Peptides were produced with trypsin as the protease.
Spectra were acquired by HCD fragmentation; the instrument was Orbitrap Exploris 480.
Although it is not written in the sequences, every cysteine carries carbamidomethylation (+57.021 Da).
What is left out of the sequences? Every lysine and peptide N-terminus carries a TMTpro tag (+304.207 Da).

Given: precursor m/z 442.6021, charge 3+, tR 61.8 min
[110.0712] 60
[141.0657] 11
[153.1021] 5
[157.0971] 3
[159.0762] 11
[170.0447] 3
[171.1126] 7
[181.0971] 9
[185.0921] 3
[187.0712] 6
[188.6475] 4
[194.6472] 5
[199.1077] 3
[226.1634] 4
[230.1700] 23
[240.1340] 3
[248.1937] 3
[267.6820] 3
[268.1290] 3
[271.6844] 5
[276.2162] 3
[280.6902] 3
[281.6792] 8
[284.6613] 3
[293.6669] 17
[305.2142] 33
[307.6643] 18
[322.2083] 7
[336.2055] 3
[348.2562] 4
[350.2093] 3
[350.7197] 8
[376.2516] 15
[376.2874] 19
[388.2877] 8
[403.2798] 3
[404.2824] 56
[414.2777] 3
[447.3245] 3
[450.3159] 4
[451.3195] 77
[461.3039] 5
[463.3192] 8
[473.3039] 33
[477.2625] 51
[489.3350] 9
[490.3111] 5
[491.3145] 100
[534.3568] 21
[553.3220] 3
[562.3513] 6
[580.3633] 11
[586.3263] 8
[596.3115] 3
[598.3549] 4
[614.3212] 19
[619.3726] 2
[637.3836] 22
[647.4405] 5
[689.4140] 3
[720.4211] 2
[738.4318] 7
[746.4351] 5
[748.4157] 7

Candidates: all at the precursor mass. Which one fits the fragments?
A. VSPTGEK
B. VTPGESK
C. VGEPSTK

The answer is VSPTGEK, option A.

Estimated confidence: confident
Labelled peaks:
- y1, 451.3195
- y1^2, 226.1634
- y2, 580.3633
- y3, 637.3836
- y4, 738.4318
- b1, 404.2824
- b2, 491.3145
- b4, 689.4140
- b5, 746.4351
- y2-H2O, 562.3513
- y2-H2O^2, 281.6792
- y3-H2O, 619.3726
- y4-H2O, 720.4211
- b2-H2O, 473.3039
- a1, 376.2874
- a2, 463.3192
- internal TG-H2O, 141.0657
- internal SP-CO, 157.0971
- internal TG, 159.0762
- internal PT-CO, 171.1126
- internal PT-H2O, 181.0971
- internal SP, 185.0921
- internal GE, 187.0712
- internal PT, 199.1077
- cleaved tag, 305.2142